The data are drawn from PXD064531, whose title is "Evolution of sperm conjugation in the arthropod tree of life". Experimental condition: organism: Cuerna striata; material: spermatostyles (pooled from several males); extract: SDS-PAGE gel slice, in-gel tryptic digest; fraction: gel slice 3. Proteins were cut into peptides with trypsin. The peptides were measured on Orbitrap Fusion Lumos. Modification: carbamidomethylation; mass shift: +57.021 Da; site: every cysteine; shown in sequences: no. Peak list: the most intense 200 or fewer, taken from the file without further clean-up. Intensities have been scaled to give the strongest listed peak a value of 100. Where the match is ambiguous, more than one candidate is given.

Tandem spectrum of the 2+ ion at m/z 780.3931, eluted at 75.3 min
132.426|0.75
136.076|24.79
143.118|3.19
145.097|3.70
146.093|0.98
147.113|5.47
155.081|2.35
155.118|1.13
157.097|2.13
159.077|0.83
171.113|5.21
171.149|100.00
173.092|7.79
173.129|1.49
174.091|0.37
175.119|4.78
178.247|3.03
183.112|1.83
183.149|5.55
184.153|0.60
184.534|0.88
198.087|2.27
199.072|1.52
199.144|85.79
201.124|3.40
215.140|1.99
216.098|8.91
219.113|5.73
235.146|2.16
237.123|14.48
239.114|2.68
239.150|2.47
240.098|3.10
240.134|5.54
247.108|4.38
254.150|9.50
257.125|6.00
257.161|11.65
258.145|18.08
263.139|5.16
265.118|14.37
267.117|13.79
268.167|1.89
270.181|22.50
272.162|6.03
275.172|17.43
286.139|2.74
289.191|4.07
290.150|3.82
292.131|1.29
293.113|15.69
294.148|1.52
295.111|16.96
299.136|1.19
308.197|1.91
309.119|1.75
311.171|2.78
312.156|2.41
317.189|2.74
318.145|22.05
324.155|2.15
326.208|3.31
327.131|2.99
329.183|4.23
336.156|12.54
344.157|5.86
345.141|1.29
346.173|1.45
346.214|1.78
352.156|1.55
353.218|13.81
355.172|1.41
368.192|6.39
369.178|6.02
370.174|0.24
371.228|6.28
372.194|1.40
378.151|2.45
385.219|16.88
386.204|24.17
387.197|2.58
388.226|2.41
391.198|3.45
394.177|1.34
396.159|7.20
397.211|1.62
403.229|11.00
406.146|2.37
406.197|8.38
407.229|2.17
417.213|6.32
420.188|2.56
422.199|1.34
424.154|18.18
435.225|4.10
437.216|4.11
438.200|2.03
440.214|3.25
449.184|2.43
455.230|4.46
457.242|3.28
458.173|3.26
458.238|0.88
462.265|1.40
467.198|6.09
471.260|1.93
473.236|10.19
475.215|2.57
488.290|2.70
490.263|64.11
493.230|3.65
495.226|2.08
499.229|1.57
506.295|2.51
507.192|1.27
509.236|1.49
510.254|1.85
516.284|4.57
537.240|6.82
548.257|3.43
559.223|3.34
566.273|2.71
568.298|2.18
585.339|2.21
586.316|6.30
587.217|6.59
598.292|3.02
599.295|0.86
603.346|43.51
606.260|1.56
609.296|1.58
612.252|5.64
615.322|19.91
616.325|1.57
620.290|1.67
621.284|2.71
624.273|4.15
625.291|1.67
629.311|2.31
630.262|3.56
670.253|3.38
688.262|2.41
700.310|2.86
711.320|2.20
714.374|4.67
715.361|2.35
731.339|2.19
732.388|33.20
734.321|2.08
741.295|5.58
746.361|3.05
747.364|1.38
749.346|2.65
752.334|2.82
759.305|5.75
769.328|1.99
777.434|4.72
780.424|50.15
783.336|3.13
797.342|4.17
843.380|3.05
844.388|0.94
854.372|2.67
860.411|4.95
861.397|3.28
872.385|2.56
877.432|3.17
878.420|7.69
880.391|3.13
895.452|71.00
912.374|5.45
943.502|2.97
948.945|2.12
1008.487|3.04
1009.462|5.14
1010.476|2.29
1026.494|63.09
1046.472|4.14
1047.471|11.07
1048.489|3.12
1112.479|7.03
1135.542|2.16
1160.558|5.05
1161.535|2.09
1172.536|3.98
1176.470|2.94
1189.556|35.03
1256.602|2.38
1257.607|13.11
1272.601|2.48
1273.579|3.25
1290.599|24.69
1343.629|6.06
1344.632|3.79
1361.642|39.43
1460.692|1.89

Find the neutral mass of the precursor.
By the relation M = (m/z − 1.00728) × 2, M is 1558.772 Da.

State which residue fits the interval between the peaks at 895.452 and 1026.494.
The residue matching the gap of 131.042 is methionine (M), residue mass 131.040.

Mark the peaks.
| m/z | ion |
|---|---|
| 136.076 | Y immonium |
| 143.118 | VA-CO internal |
| 145.097 | AT-CO internal |
| 147.113 | y1 |
| 155.081 | AT-H2O internal |
| 171.113 | VA internal |
| 171.149 | a2 |
| 173.092 | AT internal |
| 173.129 | LS-CO internal |
| 183.112 | LS-H2O internal |
| 198.087 | SQ-H2O internal |
| 199.144 | b2 |
| 201.124 | LS internal |
| 216.098 | SQ internal |
| 237.123 | TY-CO internal |
| 247.108 | TY-H2O internal |
| 254.150 | VAT-H2O internal |
| 257.125 | QQ internal |
| 257.161 | y2-H2O |
| 258.145 | y2-NH3 |
| 265.118 | TY internal |
| 267.117 | YM-CO internal |
| 270.181 | b3 |
| 272.162 | VAT internal |
| 275.172 | y2 |
| 293.113 | YE internal |
| 295.111 | YM internal |
| 311.171 | LSQ-H2O internal |
| 318.145 | ATY-H2O internal |
| 329.183 | LSQ internal |
| 336.156 | ATY internal |
| 344.157 | SQQ internal |
| 353.218 | b4-H2O |
| 371.228 | b4 |
| 378.151 | TYM-H2O internal |
| 385.219 | y3-H2O |
| 386.204 | y3-NH3 |
| 396.159 | TYM internal |
| 403.229 | y3 |
| 406.146 | MYE-H2O internal |
| 406.197 | YEL internal |
| 424.154 | MYE internal |
| 435.225 | VATY internal |
| 457.242 | LSQQ internal |
| 458.173 | YMY internal |
| 467.198 | ATYM internal |
| 473.236 | y4-NH3 |
| 490.263 | y4 |
| 493.230 | YELS internal |
| 516.284 | b5-H2O |
| 537.240 | MYEL internal |
| 559.223 | TYMY internal |
| 585.339 | y5-H2O |
| 586.316 | y5-NH3 |
| 587.217 | YMYE internal |
| 603.346 | y5 |
| 714.374 | y6-H2O |
| 715.361 | y6-NH3 |
| 732.388 | y6 |
| 878.420 | y7-NH3 |
| 895.452 | y7 |
| 1008.487 | y8-H2O |
| 1009.462 | y8-NH3 |
| 1026.494 | y8 |
| 1172.536 | y9-NH3 |
| 1189.556 | y9 |
| 1272.601 | y10-H2O |
| 1273.579 | y10-NH3 |
| 1290.599 | y10 |
| 1343.629 | y11-H2O |
| 1344.632 | y11-H2O isotope |
| 1361.642 | y11 |

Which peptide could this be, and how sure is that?
#1 VVATYMYELSQQK, probability 99%